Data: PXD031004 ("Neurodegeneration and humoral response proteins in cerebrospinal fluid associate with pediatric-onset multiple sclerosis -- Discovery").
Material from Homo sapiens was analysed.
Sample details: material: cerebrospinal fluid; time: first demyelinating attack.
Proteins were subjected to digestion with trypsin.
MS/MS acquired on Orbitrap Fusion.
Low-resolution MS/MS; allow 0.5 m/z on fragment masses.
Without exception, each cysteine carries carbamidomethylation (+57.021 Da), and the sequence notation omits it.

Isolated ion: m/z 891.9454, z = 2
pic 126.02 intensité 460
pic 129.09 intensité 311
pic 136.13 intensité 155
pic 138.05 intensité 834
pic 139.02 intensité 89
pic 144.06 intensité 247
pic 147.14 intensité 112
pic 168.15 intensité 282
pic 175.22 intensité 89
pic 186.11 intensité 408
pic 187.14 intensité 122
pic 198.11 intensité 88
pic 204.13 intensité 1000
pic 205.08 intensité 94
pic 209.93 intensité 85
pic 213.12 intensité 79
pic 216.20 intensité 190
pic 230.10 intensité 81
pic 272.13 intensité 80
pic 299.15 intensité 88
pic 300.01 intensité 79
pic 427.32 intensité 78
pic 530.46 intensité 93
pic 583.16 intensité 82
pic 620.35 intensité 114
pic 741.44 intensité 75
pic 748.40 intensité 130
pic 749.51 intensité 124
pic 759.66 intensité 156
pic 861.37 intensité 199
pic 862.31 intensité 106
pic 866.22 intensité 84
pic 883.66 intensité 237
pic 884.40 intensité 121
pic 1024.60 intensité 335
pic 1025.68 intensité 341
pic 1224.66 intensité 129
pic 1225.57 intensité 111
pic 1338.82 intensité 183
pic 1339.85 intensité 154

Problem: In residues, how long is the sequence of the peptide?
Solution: Its length is 15 residues.

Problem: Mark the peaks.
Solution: {"y1": 175.22, "y5": 620.35, "y6": 748.40, "y7": 861.37, "y8": 1024.60, "y10": 1224.66, "y11": 1338.82, "b2": 230.10, "b2-NH3": 213.12, "b3-H2O": 299.15, "b4-H2O": 427.32, "b7-H2O": 741.44, "imm(Y)": 136.13, "y7 13C": 862.31, "y10 13C": 1225.57, "y11 13C": 1339.85}

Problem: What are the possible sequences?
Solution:
1. DNSKNSLYLQMNSLR: confident, 99%